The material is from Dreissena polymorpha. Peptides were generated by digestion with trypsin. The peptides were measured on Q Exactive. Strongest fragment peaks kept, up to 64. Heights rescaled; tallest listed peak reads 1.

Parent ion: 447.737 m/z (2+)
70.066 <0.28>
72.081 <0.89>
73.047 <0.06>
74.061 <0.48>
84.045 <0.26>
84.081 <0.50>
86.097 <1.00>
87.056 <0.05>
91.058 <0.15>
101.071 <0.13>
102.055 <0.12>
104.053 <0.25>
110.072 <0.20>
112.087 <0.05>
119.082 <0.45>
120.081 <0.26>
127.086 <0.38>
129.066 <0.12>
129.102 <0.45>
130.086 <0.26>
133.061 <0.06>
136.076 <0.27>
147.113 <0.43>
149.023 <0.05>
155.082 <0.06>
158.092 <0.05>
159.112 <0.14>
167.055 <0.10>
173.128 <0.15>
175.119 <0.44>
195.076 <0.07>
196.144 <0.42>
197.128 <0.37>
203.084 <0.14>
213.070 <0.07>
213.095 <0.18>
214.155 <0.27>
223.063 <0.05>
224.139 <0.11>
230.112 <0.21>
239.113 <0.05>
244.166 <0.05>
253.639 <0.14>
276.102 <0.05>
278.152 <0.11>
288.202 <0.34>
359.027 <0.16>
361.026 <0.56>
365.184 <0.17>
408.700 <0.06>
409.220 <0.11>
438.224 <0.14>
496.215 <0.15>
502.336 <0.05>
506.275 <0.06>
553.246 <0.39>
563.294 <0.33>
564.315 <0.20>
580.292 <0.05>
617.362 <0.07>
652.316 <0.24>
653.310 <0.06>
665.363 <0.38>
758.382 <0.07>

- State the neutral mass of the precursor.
  With 1.00728 as the proton mass, (m/z − 1.00728) × 2 = 893.459 Da.

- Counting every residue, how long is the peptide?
  7 residues in total.

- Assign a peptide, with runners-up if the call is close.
  1) TQTFELR (0.95)

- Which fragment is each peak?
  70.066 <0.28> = unknown
72.081 <0.89> = unknown
73.047 <0.06> = unknown
74.061 <0.48> = a1
84.045 <0.26> = imm. E-H2O
84.081 <0.50> = unknown
86.097 <1.00> = imm. L/I
87.056 <0.05> = unknown
91.058 <0.15> = unknown
101.071 <0.13> = imm. Q
102.055 <0.12> = imm. E
104.053 <0.25> = unknown
110.072 <0.20> = unknown
112.087 <0.05> = imm. R-NH3
119.082 <0.45> = unknown
120.081 <0.26> = imm. F
127.086 <0.38> = unknown
129.066 <0.12> = unknown
129.102 <0.45> = unknown
130.086 <0.26> = unknown
133.061 <0.06> = unknown
136.076 <0.27> = unknown
147.113 <0.43> = unknown
149.023 <0.05> = unknown
155.082 <0.06> = unknown
158.092 <0.05> = y1-NH3
159.112 <0.14> = unknown
167.055 <0.10> = unknown
173.128 <0.15> = unknown
175.119 <0.44> = y1
195.076 <0.07> = unknown
196.144 <0.42> = unknown
197.128 <0.37> = unknown
203.084 <0.14> = unknown
213.070 <0.07> = unknown
213.095 <0.18> = unknown
214.155 <0.27> = unknown
223.063 <0.05> = unknown
224.139 <0.11> = unknown
230.112 <0.21> = b2
239.113 <0.05> = unknown
244.166 <0.05> = unknown
253.639 <0.14> = unknown
276.102 <0.05> = unknown
278.152 <0.11> = unknown
288.202 <0.34> = y2
359.027 <0.16> = unknown
361.026 <0.56> = unknown
365.184 <0.17> = unknown
408.700 <0.06> = unknown
409.220 <0.11> = unknown
438.224 <0.14> = unknown
496.215 <0.15> = unknown
502.336 <0.05> = unknown
506.275 <0.06> = unknown
553.246 <0.39> = unknown
563.294 <0.33> = unknown
564.315 <0.20> = y4
580.292 <0.05> = unknown
617.362 <0.07> = unknown
652.316 <0.24> = unknown
653.310 <0.06> = unknown
665.363 <0.38> = y5
758.382 <0.07> = unknown

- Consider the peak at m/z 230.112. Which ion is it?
  You are looking at b2 at m/z 230.112, which corresponds to the first 2 residues (TQ), charge 1+.

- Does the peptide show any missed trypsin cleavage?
  None were missed.